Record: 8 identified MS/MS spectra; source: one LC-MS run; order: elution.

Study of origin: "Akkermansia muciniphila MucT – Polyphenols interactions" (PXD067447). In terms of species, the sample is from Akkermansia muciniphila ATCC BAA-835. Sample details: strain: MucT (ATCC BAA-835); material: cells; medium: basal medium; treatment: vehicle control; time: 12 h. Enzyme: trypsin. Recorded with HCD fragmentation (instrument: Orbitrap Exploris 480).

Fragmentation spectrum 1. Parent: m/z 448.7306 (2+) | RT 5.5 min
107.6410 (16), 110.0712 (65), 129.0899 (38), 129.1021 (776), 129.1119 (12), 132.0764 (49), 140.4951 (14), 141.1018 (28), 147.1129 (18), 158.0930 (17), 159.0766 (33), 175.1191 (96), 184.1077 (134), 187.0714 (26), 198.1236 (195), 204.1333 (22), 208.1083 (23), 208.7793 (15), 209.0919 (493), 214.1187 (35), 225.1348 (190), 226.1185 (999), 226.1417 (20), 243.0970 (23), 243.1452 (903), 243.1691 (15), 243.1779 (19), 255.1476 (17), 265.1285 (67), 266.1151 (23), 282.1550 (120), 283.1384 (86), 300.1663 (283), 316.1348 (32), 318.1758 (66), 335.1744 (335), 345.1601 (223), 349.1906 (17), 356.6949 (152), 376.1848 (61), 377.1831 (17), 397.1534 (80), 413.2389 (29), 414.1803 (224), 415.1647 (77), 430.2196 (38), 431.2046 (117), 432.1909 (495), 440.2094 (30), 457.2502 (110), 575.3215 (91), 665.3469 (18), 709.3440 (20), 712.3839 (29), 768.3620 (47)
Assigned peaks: 175.1191 (y1); 457.2502 (y4); 665.3469 (y6); 768.3620 (y7); 440.2094 (b4); 158.0930 (y1-17); 110.0712 (imm(H)); 129.1119 (imm(R))
Leading candidate: KCAHPNAR
Match confidence: 90%
Modifications: none
Intensity explained: 6%
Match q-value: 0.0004

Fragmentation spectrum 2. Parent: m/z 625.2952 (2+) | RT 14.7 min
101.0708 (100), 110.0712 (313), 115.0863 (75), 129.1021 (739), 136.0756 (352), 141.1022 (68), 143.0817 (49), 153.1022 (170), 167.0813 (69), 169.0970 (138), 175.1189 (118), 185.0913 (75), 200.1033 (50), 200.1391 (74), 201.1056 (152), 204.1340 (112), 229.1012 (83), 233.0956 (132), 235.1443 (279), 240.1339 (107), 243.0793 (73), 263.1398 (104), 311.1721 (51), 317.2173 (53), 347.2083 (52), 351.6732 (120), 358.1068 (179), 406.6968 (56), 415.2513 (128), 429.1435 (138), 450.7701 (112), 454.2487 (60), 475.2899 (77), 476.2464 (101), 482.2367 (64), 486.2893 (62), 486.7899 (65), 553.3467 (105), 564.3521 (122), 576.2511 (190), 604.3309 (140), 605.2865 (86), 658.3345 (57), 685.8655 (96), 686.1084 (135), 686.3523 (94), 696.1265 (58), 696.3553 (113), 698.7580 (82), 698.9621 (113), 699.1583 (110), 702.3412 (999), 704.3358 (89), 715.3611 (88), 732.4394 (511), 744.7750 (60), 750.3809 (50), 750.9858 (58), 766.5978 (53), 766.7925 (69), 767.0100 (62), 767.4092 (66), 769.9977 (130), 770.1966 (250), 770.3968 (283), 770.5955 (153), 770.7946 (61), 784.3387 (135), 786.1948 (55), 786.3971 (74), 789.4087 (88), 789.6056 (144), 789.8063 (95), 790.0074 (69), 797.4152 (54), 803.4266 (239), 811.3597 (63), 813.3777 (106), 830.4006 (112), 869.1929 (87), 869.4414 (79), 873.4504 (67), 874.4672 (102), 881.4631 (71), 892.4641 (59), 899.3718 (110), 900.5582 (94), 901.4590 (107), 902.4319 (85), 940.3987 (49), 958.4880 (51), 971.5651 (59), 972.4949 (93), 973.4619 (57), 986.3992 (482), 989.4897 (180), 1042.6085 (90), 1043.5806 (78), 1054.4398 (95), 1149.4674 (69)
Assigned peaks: 204.1340 (y2); 317.2173 (y3); 475.2899 (y5); 604.3309 (y6); 803.4266 (y8); 874.4672 (y9); 989.4897 (y10); 129.1021 (y1-18); 715.3611 (y7-17); 786.3971 (y8-17); 243.0793 (b2-18); 358.1068 (b3-18); 429.1435 (b4-18); 233.0956 (a2); 101.0708 (imm(Q))
Leading candidate: EMDAAQESALGK
Match confidence: 90%
Modifications: none
Intensity explained: 19%
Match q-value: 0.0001
Probably mixed in: KPQPIPAPAAAQPEETAR (3+, m/z 624.67): 175.1189 (y1); 476.2464 (y4); 564.3521 (b5); 605.2865 (y5); 702.3412 (y6); 732.4394 (b7); 830.4006 (y7); 971.5651 (b10); 1042.6085 (b11)

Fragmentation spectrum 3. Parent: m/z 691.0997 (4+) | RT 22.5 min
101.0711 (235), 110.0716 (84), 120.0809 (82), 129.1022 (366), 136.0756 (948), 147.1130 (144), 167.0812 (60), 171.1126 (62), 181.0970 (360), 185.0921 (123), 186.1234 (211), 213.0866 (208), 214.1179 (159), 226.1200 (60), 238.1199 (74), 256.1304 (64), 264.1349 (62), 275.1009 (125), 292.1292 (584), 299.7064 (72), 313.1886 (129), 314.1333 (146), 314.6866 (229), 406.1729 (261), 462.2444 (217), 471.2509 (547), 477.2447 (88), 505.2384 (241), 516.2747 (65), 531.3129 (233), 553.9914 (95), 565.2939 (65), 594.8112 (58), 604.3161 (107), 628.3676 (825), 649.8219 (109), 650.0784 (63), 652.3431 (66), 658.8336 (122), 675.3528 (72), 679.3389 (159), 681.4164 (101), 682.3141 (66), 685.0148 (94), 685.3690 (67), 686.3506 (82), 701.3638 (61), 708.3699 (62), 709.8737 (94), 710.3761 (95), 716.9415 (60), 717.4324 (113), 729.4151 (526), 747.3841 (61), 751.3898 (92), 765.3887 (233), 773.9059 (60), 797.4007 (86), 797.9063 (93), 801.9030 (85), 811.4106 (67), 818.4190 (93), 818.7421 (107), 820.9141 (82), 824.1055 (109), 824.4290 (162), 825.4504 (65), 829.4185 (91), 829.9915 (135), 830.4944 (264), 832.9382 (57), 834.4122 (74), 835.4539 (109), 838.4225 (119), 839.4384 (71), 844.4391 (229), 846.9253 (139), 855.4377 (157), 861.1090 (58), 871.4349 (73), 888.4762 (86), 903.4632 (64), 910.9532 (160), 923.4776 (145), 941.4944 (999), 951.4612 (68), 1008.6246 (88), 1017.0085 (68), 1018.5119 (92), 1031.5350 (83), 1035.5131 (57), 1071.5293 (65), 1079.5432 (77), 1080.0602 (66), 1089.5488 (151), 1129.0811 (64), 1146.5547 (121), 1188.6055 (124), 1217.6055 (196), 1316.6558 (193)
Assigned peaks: 147.1130 (y1); 531.3129 (y5); 628.3676 (y6); 314.6866 (y6^2+); 729.4151 (y7); 844.4391 (y8); 941.4944 (y9); 471.2509 (y9^2+); 1079.5432 (y20^2+); 1129.0811 (y21^2+); 292.1292 (b2); 406.1729 (b3); 505.2384 (b4); 604.3161 (b5); 675.3528 (b6); 811.4106 (b14^2+); 846.9253 (b15^2+); 910.9532 (b16^2+); 129.1022 (y1-18); 923.4776 (y9-18); 462.2444 (y9-18^2+); 797.9063 (y15-17^2+); 1035.5131 (y19-17^2+); 275.1009 (b2-17); 838.4225 (b15-17^2+); 264.1349 (a2); 477.2447 (a4); 167.0812 (int(PS-18)); 171.1126 (int(VA)); 185.0921 (int(PS)); 186.1234 (int(NV-28)); 213.0866 (int(PD)); 214.1179 (int(NV)); 226.1200 (int(QP)); 313.1886 (int(NVV)); 314.1333 (int(PDT)); 101.0711 (imm(Q)); 136.0756 (imm(Y))
Leading candidate: YQNVVADTKMRDSIAQPDTPPSSIK
Match confidence: 99%
Modifications: none
Intensity explained: 59%
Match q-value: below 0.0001

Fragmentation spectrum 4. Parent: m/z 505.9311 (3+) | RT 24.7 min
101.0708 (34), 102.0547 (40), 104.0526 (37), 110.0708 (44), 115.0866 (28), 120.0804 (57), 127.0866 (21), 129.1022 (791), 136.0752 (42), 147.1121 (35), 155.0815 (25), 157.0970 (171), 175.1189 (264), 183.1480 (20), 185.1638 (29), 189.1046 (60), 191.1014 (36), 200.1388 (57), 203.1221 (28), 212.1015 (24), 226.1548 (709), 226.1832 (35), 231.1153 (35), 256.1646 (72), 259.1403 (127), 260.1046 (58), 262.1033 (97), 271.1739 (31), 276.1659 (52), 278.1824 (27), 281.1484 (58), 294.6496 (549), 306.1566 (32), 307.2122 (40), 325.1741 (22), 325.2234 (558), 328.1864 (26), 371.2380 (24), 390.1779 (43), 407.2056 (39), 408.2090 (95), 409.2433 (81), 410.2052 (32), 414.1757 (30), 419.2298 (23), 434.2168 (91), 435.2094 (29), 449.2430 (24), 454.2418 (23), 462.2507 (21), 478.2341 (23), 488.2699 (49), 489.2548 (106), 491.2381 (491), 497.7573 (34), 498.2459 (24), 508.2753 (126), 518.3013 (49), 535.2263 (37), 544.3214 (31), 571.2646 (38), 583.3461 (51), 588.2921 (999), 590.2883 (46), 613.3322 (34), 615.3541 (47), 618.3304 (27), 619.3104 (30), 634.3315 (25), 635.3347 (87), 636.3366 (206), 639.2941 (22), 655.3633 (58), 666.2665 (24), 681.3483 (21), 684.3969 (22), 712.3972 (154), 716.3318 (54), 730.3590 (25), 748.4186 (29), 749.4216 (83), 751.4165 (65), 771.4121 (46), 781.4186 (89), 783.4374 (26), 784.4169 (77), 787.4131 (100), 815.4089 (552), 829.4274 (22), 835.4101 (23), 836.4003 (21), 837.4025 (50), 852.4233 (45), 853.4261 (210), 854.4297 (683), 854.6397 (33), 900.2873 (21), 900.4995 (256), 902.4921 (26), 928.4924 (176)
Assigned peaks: 175.1189 (y1); 189.1046 (y3^2+); 434.2168 (y4); 491.2381 (y5); 588.2921 (y6); 294.6496 (y6^2+); 435.2094 (y12^3+); 712.3972 (b6); 815.4089 (b7); 408.2090 (b7^2+); 928.4924 (b8); 571.2646 (y6-17); 185.1638 (a2); 787.4131 (a7); 900.4995 (a8); 212.1015 (int(PGG)); 260.1046 (int(GMA)); 102.0547 (imm(E)); 104.0526 (imm(M))
Leading candidate: VLRDVECLPGGMAR
Match confidence: 99%
Modifications: none
Intensity explained: 38%
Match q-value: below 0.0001
Probably mixed in: IAHMGELTMNDMR (3+, m/z 506.90): 306.1566 (y2); 535.2263 (y4); 639.2941 (b6); 666.2665 (y5); 853.4261 (b8)

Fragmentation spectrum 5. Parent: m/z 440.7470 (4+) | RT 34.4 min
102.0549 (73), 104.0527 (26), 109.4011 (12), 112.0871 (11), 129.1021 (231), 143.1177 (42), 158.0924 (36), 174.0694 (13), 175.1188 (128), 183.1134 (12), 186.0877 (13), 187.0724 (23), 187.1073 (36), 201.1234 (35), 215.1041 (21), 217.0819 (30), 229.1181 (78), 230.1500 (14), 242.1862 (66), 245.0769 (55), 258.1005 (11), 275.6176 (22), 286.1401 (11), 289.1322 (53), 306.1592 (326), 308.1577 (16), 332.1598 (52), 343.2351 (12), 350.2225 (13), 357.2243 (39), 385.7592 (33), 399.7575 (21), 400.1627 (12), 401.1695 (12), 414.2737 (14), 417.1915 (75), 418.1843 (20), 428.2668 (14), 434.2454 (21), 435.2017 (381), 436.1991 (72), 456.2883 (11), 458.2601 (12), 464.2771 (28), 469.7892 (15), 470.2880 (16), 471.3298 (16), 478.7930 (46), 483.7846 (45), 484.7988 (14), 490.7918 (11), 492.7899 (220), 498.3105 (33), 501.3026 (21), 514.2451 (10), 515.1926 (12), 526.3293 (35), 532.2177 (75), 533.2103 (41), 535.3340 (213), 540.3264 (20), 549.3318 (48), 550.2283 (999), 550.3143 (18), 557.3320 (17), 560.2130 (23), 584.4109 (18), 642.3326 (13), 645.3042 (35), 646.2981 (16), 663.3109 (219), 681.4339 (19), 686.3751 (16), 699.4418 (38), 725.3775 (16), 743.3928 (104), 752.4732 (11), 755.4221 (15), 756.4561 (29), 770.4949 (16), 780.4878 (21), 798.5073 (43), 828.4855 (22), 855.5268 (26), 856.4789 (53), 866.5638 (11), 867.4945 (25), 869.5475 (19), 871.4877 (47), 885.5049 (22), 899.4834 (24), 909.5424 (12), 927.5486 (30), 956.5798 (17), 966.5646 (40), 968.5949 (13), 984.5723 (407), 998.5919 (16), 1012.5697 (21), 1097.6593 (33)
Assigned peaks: 175.1188 (y1); 306.1592 (y2); 435.2017 (y3); 550.2283 (y4); 275.6176 (y4^2+); 663.3109 (y5); 332.1598 (y5^2+); 242.1862 (b2); 343.2351 (b3); 471.3298 (b4); 584.4109 (b5); 699.4418 (b6); 350.2225 (b6^2+); 798.5073 (b7); 399.7575 (b7^2+); 927.5486 (b8); 464.2771 (b8^2+); 984.5723 (b9); 492.7899 (b9^2+); 1097.6593 (b10); 549.3318 (b10^2+); 158.0924 (y1-17); 289.1322 (y2-17); 417.1915 (y3-18); 532.2177 (y4-18); 645.3042 (y5-18); 681.4339 (b6-18); 909.5424 (b8-18); 966.5646 (b9-18); 483.7846 (b9-18^2+); 540.3264 (b10-18^2+); 956.5798 (a9); 187.0724 (int(EG)); 187.1073 (int(DV-28)); 201.1234 (int(LD-28)); 215.1041 (int(DV)); 217.0819 (int(DE-28)); 229.1181 (int(LD)); 230.1500 (int(KT)); 245.0769 (int(DE)); 286.1401 (int(VEG)); 401.1695 (int(DVEG)); 458.2601 (int(TKLD)); 102.0549 (imm(E)); 104.0527 (imm(M)); 112.0871 (imm(R-17))
Leading candidate: LKTKLDVEGILDEMR
Match confidence: 95%
Modifications: none
Intensity explained: 71%
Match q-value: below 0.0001

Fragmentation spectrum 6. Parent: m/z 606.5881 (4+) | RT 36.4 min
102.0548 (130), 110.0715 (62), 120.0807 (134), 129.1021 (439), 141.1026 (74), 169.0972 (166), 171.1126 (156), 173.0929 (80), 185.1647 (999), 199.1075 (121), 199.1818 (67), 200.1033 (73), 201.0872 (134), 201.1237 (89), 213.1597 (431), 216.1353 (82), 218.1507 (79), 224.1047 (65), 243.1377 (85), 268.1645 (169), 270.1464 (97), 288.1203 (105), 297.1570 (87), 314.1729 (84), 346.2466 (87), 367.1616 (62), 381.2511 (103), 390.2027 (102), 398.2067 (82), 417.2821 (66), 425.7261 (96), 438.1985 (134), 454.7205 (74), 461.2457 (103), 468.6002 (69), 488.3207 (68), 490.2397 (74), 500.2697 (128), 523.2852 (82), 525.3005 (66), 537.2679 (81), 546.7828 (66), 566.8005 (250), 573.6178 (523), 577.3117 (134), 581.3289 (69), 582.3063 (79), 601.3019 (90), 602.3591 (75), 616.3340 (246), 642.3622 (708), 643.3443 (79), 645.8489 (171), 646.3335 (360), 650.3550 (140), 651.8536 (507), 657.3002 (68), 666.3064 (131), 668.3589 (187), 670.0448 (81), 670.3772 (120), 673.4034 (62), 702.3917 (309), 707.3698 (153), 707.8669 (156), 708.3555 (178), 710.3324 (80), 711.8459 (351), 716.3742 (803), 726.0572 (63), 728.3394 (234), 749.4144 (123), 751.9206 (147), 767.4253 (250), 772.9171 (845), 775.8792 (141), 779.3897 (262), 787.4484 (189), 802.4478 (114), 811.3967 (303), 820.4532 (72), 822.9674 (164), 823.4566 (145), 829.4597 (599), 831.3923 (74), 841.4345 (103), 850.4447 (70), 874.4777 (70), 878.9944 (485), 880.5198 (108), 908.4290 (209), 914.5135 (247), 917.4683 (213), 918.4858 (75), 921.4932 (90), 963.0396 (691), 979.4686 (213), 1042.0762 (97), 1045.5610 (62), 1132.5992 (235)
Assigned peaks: 581.3289 (y11^2+); 645.8489 (y12^2+); 702.3917 (y13^2+); 468.6002 (y13^3+); 751.9206 (y14^2+); 787.4484 (y15^2+); 525.3005 (y15^3+); 822.9674 (y16^2+); 390.2027 (b7^2+); 850.4447 (b8); 425.7261 (b8^2+); 921.4932 (b9); 461.2457 (b9^2+); 129.1021 (y1-18); 102.0548 (imm(E)); 110.0715 (imm(H))
Leading candidate: KHAEEALAAVLESIKEGVKESGK
Match confidence: 90%
Modifications: none
Intensity explained: 12%
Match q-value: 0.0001
Probably mixed in: TPAQMGAALAEAMKNKGM (3+, m/z 607.30): 199.1075 (b2); 270.1464 (b3); 398.2067 (b4); 577.3117 (y5); 657.3002 (b7); 708.3555 (y6); 728.3394 (b8); 779.3897 (y7); 979.4686 (y9)

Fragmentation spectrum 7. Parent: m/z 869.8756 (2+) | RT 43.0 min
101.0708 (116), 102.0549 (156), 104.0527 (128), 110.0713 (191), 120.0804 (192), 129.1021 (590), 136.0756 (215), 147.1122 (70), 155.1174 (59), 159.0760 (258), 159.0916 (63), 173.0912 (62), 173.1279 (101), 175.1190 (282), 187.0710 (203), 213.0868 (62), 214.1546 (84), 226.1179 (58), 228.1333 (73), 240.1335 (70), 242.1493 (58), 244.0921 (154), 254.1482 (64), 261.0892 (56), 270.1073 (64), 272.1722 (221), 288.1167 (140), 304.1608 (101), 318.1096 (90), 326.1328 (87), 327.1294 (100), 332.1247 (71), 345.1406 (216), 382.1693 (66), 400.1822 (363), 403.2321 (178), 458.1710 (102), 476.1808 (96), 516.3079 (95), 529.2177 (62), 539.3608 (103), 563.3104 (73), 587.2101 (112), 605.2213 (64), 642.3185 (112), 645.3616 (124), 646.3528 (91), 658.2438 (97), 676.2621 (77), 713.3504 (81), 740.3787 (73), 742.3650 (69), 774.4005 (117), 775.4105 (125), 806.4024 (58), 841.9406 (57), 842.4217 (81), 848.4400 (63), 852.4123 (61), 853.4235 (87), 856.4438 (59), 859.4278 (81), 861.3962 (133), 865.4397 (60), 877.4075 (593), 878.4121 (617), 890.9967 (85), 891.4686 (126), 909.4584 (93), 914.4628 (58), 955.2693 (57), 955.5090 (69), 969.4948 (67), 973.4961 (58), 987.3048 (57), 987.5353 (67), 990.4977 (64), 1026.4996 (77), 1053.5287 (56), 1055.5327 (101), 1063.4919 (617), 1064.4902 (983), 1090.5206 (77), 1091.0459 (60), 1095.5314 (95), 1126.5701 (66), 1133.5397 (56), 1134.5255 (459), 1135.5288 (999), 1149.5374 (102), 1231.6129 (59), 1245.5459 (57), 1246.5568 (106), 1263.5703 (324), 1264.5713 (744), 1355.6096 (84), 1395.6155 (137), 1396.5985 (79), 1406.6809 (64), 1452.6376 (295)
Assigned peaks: 175.1190 (y1); 304.1608 (y2); 403.2321 (y3); 516.3079 (y4); 645.3616 (y5); 774.4005 (y6); 877.4075 (y7); 1063.4919 (y8); 1134.5255 (y9); 1263.5703 (y10); 159.0760 (b2); 288.1167 (b3); 345.1406 (b4); 476.1808 (b5); 605.2213 (b6); 676.2621 (b7); 1245.5459 (y10-18); 1246.5568 (y10-17); 270.1073 (b3-18); 327.1294 (b4-18); 458.1710 (b5-18); 587.2101 (b6-18); 658.2438 (b7-18); 244.0921 (int(GEG)); 318.1096 (int(EGM)); 332.1247 (int(MEA)); 102.0549 (imm(E)); 104.0527 (imm(M)); 159.0916 (imm(W)); 878.4121 (y7 isotope)
Leading candidate: TGEGMEAWCEEIVER
Match confidence: 99%
Modifications: none
Intensity explained: 37%
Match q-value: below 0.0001

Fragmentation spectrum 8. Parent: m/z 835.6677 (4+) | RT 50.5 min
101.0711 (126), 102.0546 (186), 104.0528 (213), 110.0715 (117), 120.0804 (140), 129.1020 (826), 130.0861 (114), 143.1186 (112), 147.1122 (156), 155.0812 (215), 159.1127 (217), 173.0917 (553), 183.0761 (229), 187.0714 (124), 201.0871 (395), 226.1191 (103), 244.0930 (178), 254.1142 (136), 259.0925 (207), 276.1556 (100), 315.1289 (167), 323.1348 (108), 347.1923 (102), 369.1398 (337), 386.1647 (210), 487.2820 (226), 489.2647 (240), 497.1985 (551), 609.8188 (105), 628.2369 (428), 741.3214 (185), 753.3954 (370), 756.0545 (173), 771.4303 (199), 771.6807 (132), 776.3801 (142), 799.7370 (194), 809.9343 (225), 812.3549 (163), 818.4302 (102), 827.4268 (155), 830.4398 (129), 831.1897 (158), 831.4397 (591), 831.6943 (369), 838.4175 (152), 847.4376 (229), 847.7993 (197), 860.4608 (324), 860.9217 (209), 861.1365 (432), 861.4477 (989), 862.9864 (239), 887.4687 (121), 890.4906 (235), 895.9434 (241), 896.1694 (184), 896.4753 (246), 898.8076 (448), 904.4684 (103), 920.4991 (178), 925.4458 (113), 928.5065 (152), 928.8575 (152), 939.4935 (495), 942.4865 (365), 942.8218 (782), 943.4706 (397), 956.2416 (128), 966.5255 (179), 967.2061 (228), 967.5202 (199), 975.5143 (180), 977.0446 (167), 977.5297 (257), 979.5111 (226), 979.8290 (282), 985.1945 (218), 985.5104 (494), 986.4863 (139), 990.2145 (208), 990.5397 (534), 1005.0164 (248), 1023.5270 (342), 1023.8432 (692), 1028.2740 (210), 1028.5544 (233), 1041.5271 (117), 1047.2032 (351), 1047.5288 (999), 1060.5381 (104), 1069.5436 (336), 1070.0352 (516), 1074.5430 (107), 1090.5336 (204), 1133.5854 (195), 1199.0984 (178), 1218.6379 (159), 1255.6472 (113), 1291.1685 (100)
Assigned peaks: 147.1122 (y1); 276.1556 (y2); 347.1923 (y3); 489.2647 (y5); 776.3801 (y8); 975.5143 (y10); 1090.5336 (y11); 1218.6379 (y12); 609.8188 (y12^2+); 753.3954 (y15^2+); 809.9343 (y16^2+); 860.4608 (y17^2+); 939.4935 (y19^2+); 1005.0164 (y20^2+); 1069.5436 (y21^2+); 1133.5854 (y22^2+); 756.0545 (y22^3+); 1199.0984 (y23^2+); 799.7370 (y23^3+); 1255.6472 (y24^2+); 1291.1685 (y25^2+); 898.8076 (y26^3+); 942.4865 (y27^3+); 1023.5270 (y29^3+); 1047.2032 (y30^3+); 201.0871 (b2); 943.4706 (b9); 129.1020 (y1-18); 130.0861 (y1-17); 887.4687 (y18-17^2+); 1060.5381 (y21-18^2+); 183.0761 (b2-18); 254.1142 (b3-18); 369.1398 (b4-18); 497.1985 (b5-18); 628.2369 (b6-18); 741.3214 (b7-18); 812.3549 (b8-18); 925.4458 (b9-18); 102.0546 (a1); 173.0917 (a2); 315.1289 (int(ADQ)); 386.1647 (int(AADQ)); 101.0711 (imm(Q)); 104.0528 (imm(M)); 942.8218 (y27^3+ isotope); 1047.5288 (y30^3+ isotope)
Leading candidate: EAADQMLALMKEMSATLSTVKDKATADAAAEK
Match confidence: 99%
Modifications: none
Intensity explained: 51%
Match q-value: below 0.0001